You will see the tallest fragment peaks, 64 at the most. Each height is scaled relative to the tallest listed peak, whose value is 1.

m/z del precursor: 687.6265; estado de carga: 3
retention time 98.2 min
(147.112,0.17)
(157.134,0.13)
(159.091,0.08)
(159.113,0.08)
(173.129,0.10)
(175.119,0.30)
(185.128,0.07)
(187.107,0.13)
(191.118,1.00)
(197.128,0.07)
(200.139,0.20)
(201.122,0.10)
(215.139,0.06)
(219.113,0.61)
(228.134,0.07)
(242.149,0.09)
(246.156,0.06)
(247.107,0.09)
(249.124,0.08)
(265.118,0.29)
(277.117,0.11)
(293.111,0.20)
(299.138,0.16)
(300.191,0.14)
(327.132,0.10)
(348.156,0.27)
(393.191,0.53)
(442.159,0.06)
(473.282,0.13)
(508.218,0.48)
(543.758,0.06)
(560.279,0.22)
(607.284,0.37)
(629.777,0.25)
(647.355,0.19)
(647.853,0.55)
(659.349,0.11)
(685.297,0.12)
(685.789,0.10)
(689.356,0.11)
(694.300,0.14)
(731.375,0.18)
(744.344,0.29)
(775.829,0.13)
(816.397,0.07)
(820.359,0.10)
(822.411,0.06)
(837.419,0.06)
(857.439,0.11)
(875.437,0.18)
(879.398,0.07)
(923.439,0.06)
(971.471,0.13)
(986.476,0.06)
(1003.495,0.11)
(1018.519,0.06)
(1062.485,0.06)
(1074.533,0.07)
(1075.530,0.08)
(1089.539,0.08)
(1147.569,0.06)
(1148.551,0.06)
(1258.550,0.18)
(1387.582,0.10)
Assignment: AFEYYEGDDNLHVN[Deamidated]SMR
P(correct): 0.99
Modified residues: deamidation on N14
Molecular formula: C89H125N23O32S
Precursor mass error: -0.2 ppm
Explained intensity: 60%
Bonds covered: 13 of 16
Residues the ladder does not order: A1-F2, G7-D8, S15-M16
Peaks accounted for: [(175.119, "y1"), (393.191, "y3"), (508.218, "y4"), (607.284, "y5"), (744.344, "y6"), (857.439, "y7"), (971.471, "y8"), (543.758, "y9^2+"), (1258.550, "y11"), (629.777, "y11^2+"), (1387.582, "y12"), (694.300, "y12^2+"), (775.829, "y13^2+"), (219.113, "b2"), (348.156, "b3"), (685.297, "y12-H2O^2+"), (685.789, "y12-NH3^2+"), (191.118, "a2"), (200.139, "int(NL-CO)"), (228.134, "int(NL)"), (249.124, "int(FE-CO)"), (265.118, "int(EY-CO)"), (277.117, "int(FE)"), (293.111, "int(EY)"), (299.138, "int(YY-CO)"), (327.132, "int(YY)")]

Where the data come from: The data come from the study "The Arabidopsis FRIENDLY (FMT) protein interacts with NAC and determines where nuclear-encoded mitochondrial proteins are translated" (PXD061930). Species of origin: Arabidopsis thaliana. Sample conditions: material: seedlings; time: 8 days growth, 6 h biotin labelling; medium: liquid medium; extract: streptavidin-purified biotinylated proteins, on-bead trypsin digest. Proteolytic enzyme: trypsin. The instrument was Q Exactive Plus.